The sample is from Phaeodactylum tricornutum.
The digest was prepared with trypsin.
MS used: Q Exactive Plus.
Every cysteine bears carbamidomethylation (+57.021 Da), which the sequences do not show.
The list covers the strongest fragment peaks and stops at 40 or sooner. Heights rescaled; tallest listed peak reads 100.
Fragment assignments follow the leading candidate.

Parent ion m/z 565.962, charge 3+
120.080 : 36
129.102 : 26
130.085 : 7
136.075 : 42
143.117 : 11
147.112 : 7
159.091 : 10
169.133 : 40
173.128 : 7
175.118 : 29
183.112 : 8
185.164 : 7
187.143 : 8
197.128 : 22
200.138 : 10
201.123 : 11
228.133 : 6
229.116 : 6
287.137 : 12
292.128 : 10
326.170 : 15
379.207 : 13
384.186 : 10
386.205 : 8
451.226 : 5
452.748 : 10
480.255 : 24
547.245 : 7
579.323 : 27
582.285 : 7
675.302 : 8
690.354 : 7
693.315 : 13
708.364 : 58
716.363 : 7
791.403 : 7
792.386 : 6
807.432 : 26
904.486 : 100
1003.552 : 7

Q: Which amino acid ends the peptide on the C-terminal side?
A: It is arginine (R).

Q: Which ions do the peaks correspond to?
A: 120.08 = imm(F); 129.10 = a2; 136.08 = imm(Y); 169.13 = VP-CO internal; 173.13 = VT-CO internal; 175.12 = y1; 183.11 = VT-H2O internal; 197.13 = VP internal; 200.14 = QV-CO internal; 201.12 = VT internal; 228.13 = QV internal; 229.12 = VE internal; 292.13 = YQ internal; 326.17 = PVE internal; 379.21 = y3; 384.19 = b5-H2O; 452.75 = y8^2; 480.26 = y4; 547.25 = b6-H2O; 579.32 = y5; 675.30 = b7-H2O; 690.35 = y6-H2O; 693.32 = b7; 708.36 = y6; 792.39 = b8; 807.43 = y7; 904.49 = y8; 1003.55 = y9

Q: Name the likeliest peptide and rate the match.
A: VGGSTYQVPVEVTGFR
Conf.: very strong, 99%

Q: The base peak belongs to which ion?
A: What appears at m/z 904.486 is y8, namely the last 8 residues (PVEVTGFR), charge 1+.

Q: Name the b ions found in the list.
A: b7 and b8.